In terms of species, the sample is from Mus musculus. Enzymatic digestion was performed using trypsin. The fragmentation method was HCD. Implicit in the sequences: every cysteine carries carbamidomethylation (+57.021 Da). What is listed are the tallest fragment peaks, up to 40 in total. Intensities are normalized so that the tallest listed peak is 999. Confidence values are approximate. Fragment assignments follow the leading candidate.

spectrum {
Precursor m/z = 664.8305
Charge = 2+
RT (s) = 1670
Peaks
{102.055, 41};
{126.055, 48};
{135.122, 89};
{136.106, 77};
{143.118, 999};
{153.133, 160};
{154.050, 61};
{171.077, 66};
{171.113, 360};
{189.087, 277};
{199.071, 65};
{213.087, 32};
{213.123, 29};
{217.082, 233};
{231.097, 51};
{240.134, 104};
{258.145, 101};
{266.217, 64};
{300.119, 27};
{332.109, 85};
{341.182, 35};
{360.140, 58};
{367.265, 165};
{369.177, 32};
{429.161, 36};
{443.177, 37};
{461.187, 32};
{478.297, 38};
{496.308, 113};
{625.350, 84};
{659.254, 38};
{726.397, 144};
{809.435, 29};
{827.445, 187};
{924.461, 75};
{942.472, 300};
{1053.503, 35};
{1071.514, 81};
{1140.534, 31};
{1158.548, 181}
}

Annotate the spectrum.
y1 (153.133) | y2 (266.217) | y3 (367.265) | y4 (496.308) | y5 (625.350) | y6 (726.397) | y7 (827.445) | y8 (942.472) | y9 (1071.514) | y10 (1158.548) | b2 (171.113) | b3 (258.145) | y1-H2O (135.122) | y1-NH3 (136.106) | y4-H2O (478.297) | y7-H2O (809.435) | y8-H2O (924.461) | y9-H2O (1053.503) | y10-H2O (1140.534) | b3-H2O (240.134) | b4-H2O (369.177) | a2 (143.118) | int SE-CO (189.087) | int SE-H2O (199.071) | int TE-H2O (213.087) | int SE (217.082) | int TE (231.097) | int SED (332.109) | int TEE (360.140) | int TTEE (461.187) | imm E (102.055)

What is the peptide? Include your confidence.
GLSEDTTEETLK(+6) 0.99